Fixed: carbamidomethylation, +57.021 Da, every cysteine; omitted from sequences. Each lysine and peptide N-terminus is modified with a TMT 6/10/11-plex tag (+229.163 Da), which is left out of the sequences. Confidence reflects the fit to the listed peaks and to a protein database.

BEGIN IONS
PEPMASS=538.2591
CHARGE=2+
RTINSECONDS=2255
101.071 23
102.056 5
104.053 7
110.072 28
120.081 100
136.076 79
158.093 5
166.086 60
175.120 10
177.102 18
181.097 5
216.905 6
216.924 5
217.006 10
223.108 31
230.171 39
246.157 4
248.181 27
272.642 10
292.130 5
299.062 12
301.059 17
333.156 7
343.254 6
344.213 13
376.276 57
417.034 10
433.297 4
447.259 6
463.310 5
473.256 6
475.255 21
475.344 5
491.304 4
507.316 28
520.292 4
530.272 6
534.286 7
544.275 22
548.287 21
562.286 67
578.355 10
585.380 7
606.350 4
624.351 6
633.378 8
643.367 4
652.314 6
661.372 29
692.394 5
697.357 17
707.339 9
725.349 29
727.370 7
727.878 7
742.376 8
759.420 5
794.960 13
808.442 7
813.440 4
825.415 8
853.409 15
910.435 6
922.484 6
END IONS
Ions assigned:
166.09 y1
223.11 y2
344.21 b1
475.26 b2
562.29 b3
725.35 b4
853.41 b5
910.44 b6
333.16 y3-H2O
544.28 b3-H2O
707.34 b4-H2O
447.26 a2
534.29 a3
697.36 a4
825.42 a5
292.13 internal YQ
101.07 imm. Q
104.05 imm. M
120.08 imm. F
136.08 imm. Y
230.17 whole tag
Call: NMSYQGF (near certain, 98%)
Modifications: only the fixed ones
Elemental formula: C45[13C]4H71N10[15N]O14S
Neutral mass: 1074.504 Da
Termini: one end was not made by the enzyme

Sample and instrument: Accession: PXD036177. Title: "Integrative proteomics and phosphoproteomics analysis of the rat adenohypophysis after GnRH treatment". This one is from Rattus norvegicus. Experimental condition: material: adenohypophysis; multiplexed conditions: negative control and GnRH (gonadorelin) treated. Peptides were produced with trypsin as the protease. Acquisition: HCD on Q Exactive HF.